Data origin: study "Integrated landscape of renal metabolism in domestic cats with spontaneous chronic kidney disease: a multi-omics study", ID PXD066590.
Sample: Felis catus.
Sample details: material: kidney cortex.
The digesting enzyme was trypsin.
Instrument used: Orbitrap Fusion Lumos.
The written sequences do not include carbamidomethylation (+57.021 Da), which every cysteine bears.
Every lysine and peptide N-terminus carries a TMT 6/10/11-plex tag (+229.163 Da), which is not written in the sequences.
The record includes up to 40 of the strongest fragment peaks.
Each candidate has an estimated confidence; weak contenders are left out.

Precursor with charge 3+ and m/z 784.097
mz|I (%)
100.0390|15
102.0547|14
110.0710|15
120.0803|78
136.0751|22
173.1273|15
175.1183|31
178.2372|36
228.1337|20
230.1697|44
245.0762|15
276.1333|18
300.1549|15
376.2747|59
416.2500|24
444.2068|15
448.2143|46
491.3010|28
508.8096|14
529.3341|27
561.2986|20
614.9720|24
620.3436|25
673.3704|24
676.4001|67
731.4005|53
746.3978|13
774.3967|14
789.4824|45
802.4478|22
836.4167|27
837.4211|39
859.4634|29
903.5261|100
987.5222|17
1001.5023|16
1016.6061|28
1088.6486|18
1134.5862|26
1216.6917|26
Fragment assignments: 175.12 y(1) +R | 448.21 y(4) +GTD | 561.30 y(5) +I | 731.40 y(7) +GL | 859.46 y(8) +Q | 987.52 y(9) +Q | 1134.59 y(10) +F | 416.25 b(1) +W | 529.33 b(2) +L | 676.40 b(3) +F | 789.48 b(4) +L | 903.53 b(5) +N | 1016.61 b(6) +L | 1216.69 b(8) +AE | 228.13 internal LN | 276.13 internal FQ | 102.05 imm E | 120.08 imm F | 230.17 intact tag
Putative peptide: WLFLNLAEFQQGLIGTDR (near certain)
Formula: C107[13C]4H169N26[15N]O29
Monoisotopic mass: 2349.2684 Da
Bond coverage: 13 of 17
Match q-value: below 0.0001
Source protein: Acyl-coenzyme A oxidase (ACOX3, A0ABI7Z2U2)
Residues: 372-389
Taxon: Felis catus
Order not shown by the fragments: A7-E8, G12-L13, G15-D17